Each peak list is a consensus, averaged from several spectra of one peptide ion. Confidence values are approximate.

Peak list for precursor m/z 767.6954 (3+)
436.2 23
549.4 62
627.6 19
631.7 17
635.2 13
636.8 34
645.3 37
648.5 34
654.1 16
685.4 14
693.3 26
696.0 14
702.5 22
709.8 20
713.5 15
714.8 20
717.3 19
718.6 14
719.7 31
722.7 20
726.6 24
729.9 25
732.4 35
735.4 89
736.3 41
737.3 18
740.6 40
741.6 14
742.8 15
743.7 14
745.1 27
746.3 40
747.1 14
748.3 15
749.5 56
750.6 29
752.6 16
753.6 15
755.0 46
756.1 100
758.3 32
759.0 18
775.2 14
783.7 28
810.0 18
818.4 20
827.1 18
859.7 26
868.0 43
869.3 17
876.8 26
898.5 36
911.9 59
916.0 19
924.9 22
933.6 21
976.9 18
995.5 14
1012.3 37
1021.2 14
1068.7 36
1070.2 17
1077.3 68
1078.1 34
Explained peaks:
  436.2 y3 +M[Oxidation]NR
  549.4 y4 +L
  648.5 y5 +V
  735.4 y6 +S
  898.5 y7 +Y
  1012.3 y8 +N
  722.7 y12(2+)
  645.3 b13(2+)
  702.5 b14(2+) +N
  933.6 b18(2+)
  995.5 y8-NH3
  736.3 y6+i
Shortlist: {"SGGGTVFHDFGNLNYSVLM[Oxidation]NR": 0.90}
PTMs: oxidation on M19; Chemical formula: C100H149N29O32S; Calculated monoisotopic mass: 2300.0644 Da; Backbone bonds with an ion: 7 of 20; Protein match: Putative lipoate-protein ligase A (aim22, O13629); Order not fixed by the main ion series: S1-D9, F10-L13, M19-R21

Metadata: The specimen is from Schizosaccharomyces pombe. Fragmented using CID. MS2 resolution: low (0.5 m/z tolerance).